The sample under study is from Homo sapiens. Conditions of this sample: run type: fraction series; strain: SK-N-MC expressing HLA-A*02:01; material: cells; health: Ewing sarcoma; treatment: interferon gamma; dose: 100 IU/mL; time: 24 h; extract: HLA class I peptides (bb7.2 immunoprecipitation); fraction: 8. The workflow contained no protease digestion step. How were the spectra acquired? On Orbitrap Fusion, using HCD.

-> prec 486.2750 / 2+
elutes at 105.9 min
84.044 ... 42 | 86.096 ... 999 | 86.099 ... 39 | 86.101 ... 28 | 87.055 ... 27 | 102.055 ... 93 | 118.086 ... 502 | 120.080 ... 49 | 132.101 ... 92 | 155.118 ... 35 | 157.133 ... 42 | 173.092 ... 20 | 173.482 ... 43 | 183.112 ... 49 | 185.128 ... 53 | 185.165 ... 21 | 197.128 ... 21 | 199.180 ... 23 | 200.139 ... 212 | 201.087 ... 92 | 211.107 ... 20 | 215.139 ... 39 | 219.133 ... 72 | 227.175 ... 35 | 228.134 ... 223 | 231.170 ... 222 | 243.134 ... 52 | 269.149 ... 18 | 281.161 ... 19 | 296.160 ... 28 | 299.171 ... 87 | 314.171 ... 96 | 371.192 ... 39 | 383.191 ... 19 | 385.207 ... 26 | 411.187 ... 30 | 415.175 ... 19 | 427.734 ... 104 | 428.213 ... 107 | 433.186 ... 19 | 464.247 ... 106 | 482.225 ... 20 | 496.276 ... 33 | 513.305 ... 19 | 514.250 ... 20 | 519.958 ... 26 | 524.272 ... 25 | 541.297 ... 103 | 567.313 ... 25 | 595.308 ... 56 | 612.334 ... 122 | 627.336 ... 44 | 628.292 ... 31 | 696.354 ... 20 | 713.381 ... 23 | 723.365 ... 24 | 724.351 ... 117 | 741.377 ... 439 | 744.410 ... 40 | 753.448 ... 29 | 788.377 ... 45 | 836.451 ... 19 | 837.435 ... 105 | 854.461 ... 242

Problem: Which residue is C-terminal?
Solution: Valine, written V.

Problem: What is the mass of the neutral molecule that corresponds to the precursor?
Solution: With 1.00728 as the proton mass, (m/z − 1.00728) × 2 = 970.535 Da.

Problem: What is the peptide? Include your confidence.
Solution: NLAELAELV
Assignment confidence: 0.99

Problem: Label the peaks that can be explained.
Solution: 118.086 [y_1], 231.170 [y_2], 744.410 [y_7], 228.134 [b_2], 299.171 [b_3], 428.213 [b_4], 541.297 [b_5], 612.334 [b_6], 741.377 [b_7], 854.461 [b_8], 211.107 [b_2-17], 281.161 [b_3-18], 411.187 [b_4-17], 524.272 [b_5-17], 595.308 [b_6-17], 723.365 [b_7-18], 724.351 [b_7-17], 836.451 [b_8-18], 837.435 [b_8-17], 87.055 [a_1], 200.139 [a_2], 513.305 [a_5], 713.381 [a_7], 157.133 [int(LA-28)], 173.092 [int(AE-28)], 185.128 [int(LA)], 201.087 [int(AE)], 215.139 [int(EL-28)], 243.134 [int(EL)], 296.160 [int(LAE-18)], 314.171 [int(LAE)], 385.207 [int(AELA)], 84.044 [imm(E-18)], 86.096 [imm(L/I)], 102.055 [imm(E)]

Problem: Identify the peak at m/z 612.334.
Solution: The signal at m/z 612.334 is annotated b_6: the first 6 residues (NLAELA), charge 1+.

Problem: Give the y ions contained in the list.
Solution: y1, y2 and y7.

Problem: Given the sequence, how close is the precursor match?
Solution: That is an error of +2.0 ppm, since the calculated m/z is 486.2740.

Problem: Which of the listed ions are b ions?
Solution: b2, b3, b4, b5, b6, b7 and b8.